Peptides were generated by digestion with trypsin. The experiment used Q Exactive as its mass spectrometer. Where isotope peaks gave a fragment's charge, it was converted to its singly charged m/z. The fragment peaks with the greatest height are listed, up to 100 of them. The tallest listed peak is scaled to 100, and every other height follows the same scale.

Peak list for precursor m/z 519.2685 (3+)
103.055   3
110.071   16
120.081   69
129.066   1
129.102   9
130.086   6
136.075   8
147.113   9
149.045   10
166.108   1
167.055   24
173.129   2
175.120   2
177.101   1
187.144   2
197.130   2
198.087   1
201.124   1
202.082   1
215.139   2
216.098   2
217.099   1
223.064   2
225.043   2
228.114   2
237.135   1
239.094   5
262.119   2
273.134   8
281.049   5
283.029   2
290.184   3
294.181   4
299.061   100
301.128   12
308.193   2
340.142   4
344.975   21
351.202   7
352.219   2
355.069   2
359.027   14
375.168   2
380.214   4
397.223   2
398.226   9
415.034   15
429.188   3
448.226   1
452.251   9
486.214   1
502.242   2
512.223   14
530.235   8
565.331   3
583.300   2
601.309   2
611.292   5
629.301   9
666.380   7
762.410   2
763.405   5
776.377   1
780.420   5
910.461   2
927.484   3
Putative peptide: HYGATVFNTLTGFK - almost certain, 99%
Mods: none
Molecular formula: C73H106N18O20
Calculated monoisotopic mass: 1554.7831 Da
Cleavages seen: 11 of 13
Order taken from the database: H1-Y2, G3-A4
Fragment ions: Imm-H (110.071), Imm-F (120.081), internal-GA (129.066), y1-H2O (129.102), y1-NH3 (130.086), Imm-Y (136.075), y1 (147.113), internal-TV-CO (173.129), internal-TL-CO (187.144), internal-TL-H2O (197.130), internal-NT-H2O (198.087), internal-TV (201.124), internal-TL (215.139), internal-NT (216.098), internal-FN (262.119), a2 (273.134), y2 (294.181), b2 (301.128), b3-H2O (340.142), y3 (351.202), b4 (429.188), y4 (452.251), a5 (502.242), b5-H2O (512.223), b5 (530.235), y5 (565.331), a6 (601.309), b6-H2O (611.292), b6 (629.301), y6 (666.380), y7-H2O (762.410), y7-NH3 (763.405), b7 (776.377), y7 (780.420), y8-NH3 (910.461), y8 (927.484)